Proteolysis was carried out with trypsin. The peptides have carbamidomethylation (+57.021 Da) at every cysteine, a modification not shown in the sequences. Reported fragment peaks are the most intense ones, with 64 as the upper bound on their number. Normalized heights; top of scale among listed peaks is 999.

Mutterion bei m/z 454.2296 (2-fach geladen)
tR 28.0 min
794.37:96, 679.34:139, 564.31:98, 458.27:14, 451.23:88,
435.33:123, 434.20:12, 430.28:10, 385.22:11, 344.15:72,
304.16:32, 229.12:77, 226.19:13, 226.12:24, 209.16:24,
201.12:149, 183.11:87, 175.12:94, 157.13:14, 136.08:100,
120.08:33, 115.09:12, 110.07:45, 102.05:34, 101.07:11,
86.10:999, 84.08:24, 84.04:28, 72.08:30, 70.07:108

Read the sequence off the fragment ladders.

Taking the precursor at m/z 454.2296 with its charge of 2+, we get a neutral mass of 906.445 Da.

The y ladder begins at 19.018 (water plus a proton) and is read from the C-terminus:
y1 175.12: +156.10 = R
y2 304.16: +129.04 = E
y3 451.23: +147.07 = F
y4 564.31: +113.08 = L/I
y5 679.34: +115.03 = D
y6 794.37: +115.03 = D
The whole peptide (MH+) lies 113.08 above the last y ion, matching L/I

b series, N-terminal residue first, counted from a proton (1.007):
b2 229.12: +228.11 = a gap that fits D + L/I, or E + V, or M + P (order open)
b3 344.15: +115.03 = D

The spectrum is assigned to LDDLFER, calculated mass 906.445 Da. The mass differences alone cannot distinguish L from I.

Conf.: 99%
Fragment assignments: 84.04 (Imm-E-H2O), 86.10 (Imm-L/I), 102.05 (Imm-E), 120.08 (Imm-F), 175.12 (y1), 201.12 (a2), 229.12 (b2), 304.16 (y2), 344.15 (b3), 434.20 (y3-NH3), 451.23 (y3), 564.31 (y4), 679.34 (y5), 794.37 (y6)